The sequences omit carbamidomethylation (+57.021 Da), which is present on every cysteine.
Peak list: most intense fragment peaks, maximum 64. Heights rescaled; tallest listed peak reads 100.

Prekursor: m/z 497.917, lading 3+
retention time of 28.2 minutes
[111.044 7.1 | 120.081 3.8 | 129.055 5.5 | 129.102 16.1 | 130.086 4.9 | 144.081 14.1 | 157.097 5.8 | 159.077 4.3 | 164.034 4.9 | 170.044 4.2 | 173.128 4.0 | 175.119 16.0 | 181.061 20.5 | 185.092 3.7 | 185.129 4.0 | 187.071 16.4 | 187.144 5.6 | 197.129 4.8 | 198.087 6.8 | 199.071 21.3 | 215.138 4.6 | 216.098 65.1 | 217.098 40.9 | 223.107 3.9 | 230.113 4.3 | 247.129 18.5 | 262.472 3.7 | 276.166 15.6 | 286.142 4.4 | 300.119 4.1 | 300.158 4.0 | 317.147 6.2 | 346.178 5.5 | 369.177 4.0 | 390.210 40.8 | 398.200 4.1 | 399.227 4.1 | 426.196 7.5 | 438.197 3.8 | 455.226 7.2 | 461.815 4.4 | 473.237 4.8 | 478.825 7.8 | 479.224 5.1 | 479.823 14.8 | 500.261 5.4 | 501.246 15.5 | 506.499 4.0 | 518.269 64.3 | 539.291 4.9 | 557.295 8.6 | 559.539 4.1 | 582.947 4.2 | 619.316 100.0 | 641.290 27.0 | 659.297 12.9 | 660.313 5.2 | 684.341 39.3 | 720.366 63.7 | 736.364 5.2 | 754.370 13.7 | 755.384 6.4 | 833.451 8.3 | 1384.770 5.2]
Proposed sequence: SQTGVGELTTQNTR, 0.99
Formula: C59H102N20O25 | Calculated monoisotopic mass: 1490.7325 Da | Protein: Exocyst complex component 4 (EXOC4, Q96A65) | Location: 935-948 | Protein's organism: Homo sapiens
Annotation:
175.12,y1
276.17,y2
390.21,y3
518.27,y4
619.32,y5
720.37,y6
833.45,y7
216.10,b2
317.15,b3
473.24,b5
659.30,b7
500.26,y4-H2O
501.25,y4-NH3
198.09,b2-H2O
199.07,b2-NH3
300.12,b3-NH3
455.23,b5-H2O
641.29,b7-H2O
754.37,b8-H2O
129.10,int(GV-CO)
157.10,int(GV)
159.08,int(TG)
187.07,int(GE)
187.14,int(LT-CO)
197.13,int(LT-H2O)
215.14,int(LT)
230.11,int(QT)
286.14,int(VGE)
300.16,int(GEL)
399.23,int(VGEL)

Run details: Sample origin: Homo sapiens. Digestion enzyme: trypsin. How were the ions fragmented? By HCD.